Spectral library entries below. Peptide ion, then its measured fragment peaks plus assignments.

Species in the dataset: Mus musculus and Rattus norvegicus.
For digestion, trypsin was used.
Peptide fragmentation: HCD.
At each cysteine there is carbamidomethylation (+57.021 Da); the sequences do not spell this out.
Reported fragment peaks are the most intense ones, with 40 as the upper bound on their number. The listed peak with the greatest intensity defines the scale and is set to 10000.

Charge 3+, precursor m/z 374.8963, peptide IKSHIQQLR
101.071,934 (imm. Q)
102.055,892
110.071,2797 (imm. H)
112.087,635 (imm. R-17)
120.080,1680
129.102,10000
130.086,1756
136.075,3210
147.113,3121
157.133,1447
158.092,1009 (y1-17)
171.076,1020
173.128,711
175.119,5149 (y1)
201.122,720
212.017,1027
219.079,1214
225.098,1782
272.171,807
283.143,1111
288.201,707 (y2)
302.400,690
303.213,676
345.538,871
351.190,896
357.068,858
397.734,2215 (y6^2)
416.257,717 (y3)
438.272,669
441.251,1844 (y7^2)
466.270,652 (b4)
503.332,2347
505.298,3857 (y8^2)
526.288,609
544.321,2632 (y4)
585.337,720
609.331,874
610.351,1198
657.400,2778 (y5)
881.492,1153 (y7)
Match confidence: 99%

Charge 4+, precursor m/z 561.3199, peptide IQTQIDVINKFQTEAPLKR
101.071,3757 (imm. Q)
102.055,2030 (imm. E)
110.072,2893
119.082,3210
120.081,8781 (imm. F)
129.102,5682
131.118,5613
136.076,3396
143.118,2754
147.113,2357
173.128,2683
175.120,5192 (y1)
195.076,2785
201.123,4514
225.122,3243 (b2-17)
230.113,10000 (int. QT)
242.149,6348 (b2)
257.179,3267 (y4^2)
292.697,3324 (y5^2)
343.198,1970 (b3)
467.261,2179
476.267,7670
513.350,8006 (y4)
584.391,4162 (y5)
609.354,2221 (y10^2)
613.367,3844
666.374,5474 (y11^2)
713.428,2665 (y6)
722.917,4988 (y12^2)
772.451,3649 (y13^2)
773.430,2242
783.446,2138
814.479,5015 (y7)
829.964,6997
886.505,6360 (y15^2)
920.483,4051
925.510,3619 (y8-17)
942.530,4063 (y8)
951.524,2401
1089.605,4018 (y9)
Match confidence: 99%